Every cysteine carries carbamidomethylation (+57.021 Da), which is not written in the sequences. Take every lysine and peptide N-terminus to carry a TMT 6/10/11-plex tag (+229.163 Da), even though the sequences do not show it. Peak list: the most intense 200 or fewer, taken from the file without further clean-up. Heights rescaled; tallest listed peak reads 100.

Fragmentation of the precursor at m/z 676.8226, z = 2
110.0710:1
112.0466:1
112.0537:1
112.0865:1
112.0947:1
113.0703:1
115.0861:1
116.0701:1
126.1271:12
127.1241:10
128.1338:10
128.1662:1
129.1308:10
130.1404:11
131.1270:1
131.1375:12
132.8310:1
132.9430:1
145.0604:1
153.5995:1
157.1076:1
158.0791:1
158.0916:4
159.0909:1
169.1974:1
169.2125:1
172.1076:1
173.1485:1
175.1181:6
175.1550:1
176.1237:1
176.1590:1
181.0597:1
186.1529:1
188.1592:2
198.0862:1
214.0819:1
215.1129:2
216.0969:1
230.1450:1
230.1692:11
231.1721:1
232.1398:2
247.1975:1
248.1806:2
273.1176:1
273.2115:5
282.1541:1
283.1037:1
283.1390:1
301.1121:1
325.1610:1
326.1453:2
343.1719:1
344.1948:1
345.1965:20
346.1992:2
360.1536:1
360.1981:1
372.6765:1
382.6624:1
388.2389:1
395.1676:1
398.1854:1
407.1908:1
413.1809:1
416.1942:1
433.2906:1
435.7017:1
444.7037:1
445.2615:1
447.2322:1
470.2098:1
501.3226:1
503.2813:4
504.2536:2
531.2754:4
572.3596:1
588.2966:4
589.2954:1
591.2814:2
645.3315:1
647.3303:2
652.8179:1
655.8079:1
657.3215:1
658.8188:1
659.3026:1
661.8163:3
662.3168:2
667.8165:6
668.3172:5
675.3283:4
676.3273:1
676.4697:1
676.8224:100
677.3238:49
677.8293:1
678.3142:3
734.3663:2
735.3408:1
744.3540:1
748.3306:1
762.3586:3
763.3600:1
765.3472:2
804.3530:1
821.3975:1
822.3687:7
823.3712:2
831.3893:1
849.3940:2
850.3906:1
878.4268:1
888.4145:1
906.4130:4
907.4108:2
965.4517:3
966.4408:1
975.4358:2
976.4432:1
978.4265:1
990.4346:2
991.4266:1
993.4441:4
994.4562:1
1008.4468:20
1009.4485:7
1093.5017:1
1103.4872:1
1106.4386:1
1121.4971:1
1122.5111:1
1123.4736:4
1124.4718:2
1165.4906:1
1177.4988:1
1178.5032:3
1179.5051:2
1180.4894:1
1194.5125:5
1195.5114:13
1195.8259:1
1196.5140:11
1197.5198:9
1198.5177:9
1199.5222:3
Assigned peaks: 175.1181 y1 +R, 232.1398 y2 +G, 360.1981 y3 +Q, 447.2322 y4 +S, 504.2536 y5 +G, 591.2814 y6 +S, 765.3472 y8 +SS, 822.3687 y9 +G, 1008.4468 y10 +W, 345.1965 b1 +D, 531.2754 b2 +W, 588.2966 b3 +G, 762.3586 b5 +SS, 849.3940 b6 +S, 906.4130 b7 +G, 993.4441 b8 +S, 1121.4971 b9 +Q, 157.1076 y1-H2O, 158.0916 y1-NH3, 215.1129 y2-NH3, 343.1719 y3-NH3, 804.3530 y9-H2O, 990.4346 y10-H2O, 657.3215 b4-H2O, 744.3540 b5-H2O, 831.3893 b6-H2O, 975.4358 b8-H2O, 1103.4872 b9-H2O, 503.2813 a2, 734.3663 a5, 821.3975 a6, 965.4517 a8, 1093.5017 a9, 667.8165 parent-H2O²⁺, 676.8224 parent²⁺, 145.0604 int GS, 198.0862 int SQ-H2O, 216.0969 int SQ, 273.1176 int GSQ, 112.0865 imm(R-NH3), 159.0909 imm(W), 230.1692 tag ion, 126.1271 reporter, 127.1241 reporter, 128.1338 reporter, 129.1308 reporter, 130.1404 reporter, 131.1375 reporter, 176.1237 y1 13C, 231.1721 tag ion 13C, 346.1992 b1 13C, 589.2954 b3 13C, 668.3172 parent-H2O²⁺ 13C, 677.3238 parent²⁺ 13C, 677.8293 parent²⁺ 13C2, 763.3600 b5 13C, 823.3712 y9 13C, 850.3906 b6 13C, 907.4108 b7 13C, 976.4432 b8-H2O 13C, 994.4562 b8 13C, 1009.4485 y10 13C
Peptide call: DWGSSSGSQGR
Match probability: 99%
Alternative assignments: nothing close
Modifications: only the fixed ones; Molecular formula: C52[13C]4H86N17[15N]O21; Mass error: -1.0 ppm; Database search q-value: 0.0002; Precursor neutral mass: 1351.631 Da; Residues whose order the peaks leave open: none

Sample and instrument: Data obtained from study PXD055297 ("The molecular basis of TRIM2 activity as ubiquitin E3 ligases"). Species in the dataset: Homo sapiens and Mus musculus. Experimental condition: method: TMT isobaric labelling, high pH reversed-phase fractionation, nanoLC-MS/MS DDA; fraction: fraction 7. Enzyme: trypsin. Fragmentation: HCD.